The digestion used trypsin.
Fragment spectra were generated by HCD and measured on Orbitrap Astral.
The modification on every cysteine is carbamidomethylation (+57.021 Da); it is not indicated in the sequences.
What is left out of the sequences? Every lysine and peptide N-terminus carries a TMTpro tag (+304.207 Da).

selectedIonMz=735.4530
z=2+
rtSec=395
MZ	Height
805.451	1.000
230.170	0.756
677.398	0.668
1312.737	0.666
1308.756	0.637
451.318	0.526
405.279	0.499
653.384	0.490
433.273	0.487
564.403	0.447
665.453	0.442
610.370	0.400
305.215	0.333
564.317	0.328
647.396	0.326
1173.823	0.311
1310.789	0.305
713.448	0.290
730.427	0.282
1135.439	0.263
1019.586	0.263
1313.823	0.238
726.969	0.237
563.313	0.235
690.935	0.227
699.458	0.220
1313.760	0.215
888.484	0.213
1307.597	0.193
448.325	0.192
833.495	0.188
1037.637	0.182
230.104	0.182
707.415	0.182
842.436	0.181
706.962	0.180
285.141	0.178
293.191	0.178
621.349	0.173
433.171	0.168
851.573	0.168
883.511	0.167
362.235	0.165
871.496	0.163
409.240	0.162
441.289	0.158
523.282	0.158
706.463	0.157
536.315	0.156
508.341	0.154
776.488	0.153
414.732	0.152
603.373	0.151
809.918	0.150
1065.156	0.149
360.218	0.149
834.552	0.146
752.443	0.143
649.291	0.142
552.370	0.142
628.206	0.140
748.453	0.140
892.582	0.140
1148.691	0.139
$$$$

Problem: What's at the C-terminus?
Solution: Lysine, i.e. K.

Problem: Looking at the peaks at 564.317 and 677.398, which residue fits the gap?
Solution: The observed gap, 113.081, agrees with the residue mass of leucine or isoleucine (L/I), 113.084.

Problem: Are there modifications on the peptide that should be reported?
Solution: The answer is no.

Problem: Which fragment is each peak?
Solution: {"451.318": "y1 +K", "564.403": "y2 +L", "665.453": "y3 +T", "1037.637": "y6 +MLQ", "433.273": "b1 +Q", "564.317": "b2 +M", "677.398": "b3 +L", "805.451": "b4 +Q", "1019.586": "b6 +TL", "776.488": "y4-NH3", "888.484": "b5-H2O", "405.279": "a1", "536.315": "a2", "305.215": "whole tag"}

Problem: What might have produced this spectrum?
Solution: QMLQTLK
Reliability: very high